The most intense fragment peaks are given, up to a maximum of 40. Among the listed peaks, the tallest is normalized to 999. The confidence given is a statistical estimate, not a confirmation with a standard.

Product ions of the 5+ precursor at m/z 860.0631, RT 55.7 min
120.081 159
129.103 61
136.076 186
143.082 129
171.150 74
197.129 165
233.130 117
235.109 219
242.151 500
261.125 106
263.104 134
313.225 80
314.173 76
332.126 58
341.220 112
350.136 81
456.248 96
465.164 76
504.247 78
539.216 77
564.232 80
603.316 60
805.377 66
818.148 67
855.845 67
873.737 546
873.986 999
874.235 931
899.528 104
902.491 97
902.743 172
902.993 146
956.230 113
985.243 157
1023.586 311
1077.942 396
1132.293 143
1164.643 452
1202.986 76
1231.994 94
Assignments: y23³⁺ at 818.148, y24³⁺ +I at 855.845, y25³⁺ +M at 899.528, y27³⁺ +GL at 956.230, y28³⁺ +S at 985.243, y29³⁺ +D at 1023.586, y30³⁺ +Y at 1077.942, y31³⁺ +Y at 1132.293, y32³⁺ +P at 1164.643, y33³⁺ +D at 1202.986, y34³⁺ +S at 1231.994, b2 +AA at 143.082, b3 +V at 242.151, b4 +V at 341.220, b5 +D at 456.248, b6 +F at 603.316, b8 +SD at 805.377, y1-H2O at 129.103, a4 at 313.225, int(PY-CO) at 233.130, int(FS) at 235.109, int(PY) at 261.125, int(DF) at 263.104, int(VVD) at 314.173, int(DFS-H2O) at 332.126, int(DFS) at 350.136, int(DFSD) at 465.164, int(DPYY) at 539.216, imm F at 120.081, imm Y at 136.076
Top candidate: AAVVDFSDPYYDSGLMILVRENETGIKAVEDLAGKIVAVK
ID confidence: 0.90
Chemical formula: C193H311N47O61S
Calculated mass: 4295.2399 Da
Bond coverage: 15 of 39
Protein match: Glutamine ABC transporter, periplasmic glutamine-binding protein (glnH, Q72FV6)
Protein positions: 98-137
Taxon: Nitratidesulfovibrio vulgaris
Precursor neutral mass: 4295.279 Da
Order not shown by the fragments: G14-L15, L18-K40

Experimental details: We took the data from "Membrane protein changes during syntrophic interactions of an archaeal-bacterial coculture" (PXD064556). Species in the dataset: Nitratidesulfovibrio vulgaris str. Hildenborough and Methanococcus maripaludis S2. Sample details: material: whole cells; medium: CCMA medium, anaerobic, 37 °C; time: stationary phase. The protease here was trypsin. These are HCD spectra acquired on Orbitrap Exploris 480.